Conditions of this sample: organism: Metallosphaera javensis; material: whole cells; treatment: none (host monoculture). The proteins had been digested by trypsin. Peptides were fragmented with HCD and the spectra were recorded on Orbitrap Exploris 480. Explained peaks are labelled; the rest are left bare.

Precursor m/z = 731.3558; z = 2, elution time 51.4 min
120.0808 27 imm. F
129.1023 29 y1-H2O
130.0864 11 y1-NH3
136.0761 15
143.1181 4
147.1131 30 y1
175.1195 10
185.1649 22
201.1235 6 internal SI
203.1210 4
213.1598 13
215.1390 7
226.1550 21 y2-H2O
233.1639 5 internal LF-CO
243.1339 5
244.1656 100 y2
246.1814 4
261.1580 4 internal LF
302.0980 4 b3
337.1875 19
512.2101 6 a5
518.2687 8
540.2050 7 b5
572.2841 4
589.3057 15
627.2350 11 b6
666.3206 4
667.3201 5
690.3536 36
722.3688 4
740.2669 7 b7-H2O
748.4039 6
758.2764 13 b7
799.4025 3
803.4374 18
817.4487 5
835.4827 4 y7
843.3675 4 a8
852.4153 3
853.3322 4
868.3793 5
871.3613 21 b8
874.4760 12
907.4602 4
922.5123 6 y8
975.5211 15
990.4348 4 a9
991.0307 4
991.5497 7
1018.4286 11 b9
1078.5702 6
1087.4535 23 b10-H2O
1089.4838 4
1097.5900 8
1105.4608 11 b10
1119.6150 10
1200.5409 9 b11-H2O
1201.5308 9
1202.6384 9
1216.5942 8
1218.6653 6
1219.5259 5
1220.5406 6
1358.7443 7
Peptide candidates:
1. DGETHSMLFSIPK (prob. 99%)
PTMs: none | Theoretical neutral mass: 1460.6970 Da | Precursor error: +0.1 ppm | Matched intensity: 52% | Bonds covered: 9 of 12 | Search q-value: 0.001 | Observed mass: 1460.697 Da